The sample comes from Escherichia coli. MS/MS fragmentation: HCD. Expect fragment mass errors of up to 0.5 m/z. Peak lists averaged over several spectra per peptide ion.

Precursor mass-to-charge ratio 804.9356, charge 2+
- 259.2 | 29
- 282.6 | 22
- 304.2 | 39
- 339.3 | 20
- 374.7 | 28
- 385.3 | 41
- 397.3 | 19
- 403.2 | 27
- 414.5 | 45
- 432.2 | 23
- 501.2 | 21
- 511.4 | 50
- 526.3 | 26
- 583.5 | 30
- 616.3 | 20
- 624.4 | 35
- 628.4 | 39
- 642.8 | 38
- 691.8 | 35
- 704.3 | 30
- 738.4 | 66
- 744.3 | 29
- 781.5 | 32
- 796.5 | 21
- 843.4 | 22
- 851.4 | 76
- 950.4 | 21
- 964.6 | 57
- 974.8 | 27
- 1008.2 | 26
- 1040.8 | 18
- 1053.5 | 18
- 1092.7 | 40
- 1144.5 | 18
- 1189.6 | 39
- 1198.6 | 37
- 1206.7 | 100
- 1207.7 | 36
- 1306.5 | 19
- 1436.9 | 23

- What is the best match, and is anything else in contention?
  - TAMVNQLLNIHAGAR: firm, 99%

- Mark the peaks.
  {"511.4": "y5", "624.4": "y6", "738.4": "y7", "851.4": "y8", "964.6": "y9", "1092.7": "y10", "1206.7": "y11", "1436.9": "y13", "304.2": "b3", "403.2": "b4", "1306.5": "b12", "385.3": "b4-H2O", "628.4": "b6-NH3", "843.4": "a8", "1207.7": "y11 13C"}

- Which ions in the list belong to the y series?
  y5, y6, y7, y8, y9, y10, y11 and y13.

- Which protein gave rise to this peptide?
  Ras-like GTPase YcjX (ycjX, P76046), residues 37 to 51.